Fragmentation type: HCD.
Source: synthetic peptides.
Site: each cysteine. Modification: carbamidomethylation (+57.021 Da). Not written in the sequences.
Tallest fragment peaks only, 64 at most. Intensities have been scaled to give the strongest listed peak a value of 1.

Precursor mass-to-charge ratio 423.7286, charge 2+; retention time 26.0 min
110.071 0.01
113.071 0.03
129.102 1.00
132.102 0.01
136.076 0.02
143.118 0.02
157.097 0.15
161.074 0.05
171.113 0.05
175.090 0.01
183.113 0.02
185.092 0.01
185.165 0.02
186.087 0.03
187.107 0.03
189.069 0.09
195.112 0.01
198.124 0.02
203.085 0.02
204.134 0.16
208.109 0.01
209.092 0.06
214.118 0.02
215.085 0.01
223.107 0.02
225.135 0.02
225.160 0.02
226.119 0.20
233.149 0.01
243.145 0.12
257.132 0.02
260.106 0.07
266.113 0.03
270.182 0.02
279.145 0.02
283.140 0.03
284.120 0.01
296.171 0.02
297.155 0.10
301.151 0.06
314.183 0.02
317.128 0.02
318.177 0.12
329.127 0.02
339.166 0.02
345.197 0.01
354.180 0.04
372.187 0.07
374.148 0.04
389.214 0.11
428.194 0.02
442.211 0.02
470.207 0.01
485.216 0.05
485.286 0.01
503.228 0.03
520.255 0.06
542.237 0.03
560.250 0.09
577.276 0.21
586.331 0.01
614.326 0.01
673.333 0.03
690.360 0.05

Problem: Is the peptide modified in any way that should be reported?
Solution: No modifications to list.

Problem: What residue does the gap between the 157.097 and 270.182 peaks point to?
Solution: Gap of 113.085 observed, consistent with residue mass 113.084 for leucine or isoleucine (L/I).

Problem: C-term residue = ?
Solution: Glycine [G].

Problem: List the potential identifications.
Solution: GVLGMANKG, probability 0.99

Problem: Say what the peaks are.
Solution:
204.134,y2
318.177,y3
389.214,y4
195.112,y4²⁺
520.255,y5
577.276,y6
690.360,y7
157.097,b2
270.182,b3
187.107,y2-NH3
301.151,y3-NH3
372.187,y4-NH3
503.228,y5-NH3
560.250,y6-NH3
673.333,y7-NH3
129.102,a2
143.118,LG-CO internal
161.074,GM-CO internal
171.113,LG internal
175.090,MA-CO internal
186.087,AN internal
189.069,GM internal
203.085,MA internal
243.145,NK internal
260.106,GMA internal
314.183,ANK internal
317.128,MAN internal
374.148,GMAN internal

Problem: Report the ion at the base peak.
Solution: m/z 129.102 corresponds to a2, i.e. the first 2 residues (GV), charge 1+, minus CO.

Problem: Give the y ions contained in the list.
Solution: y2, y3, y4, y5, y6 and y7.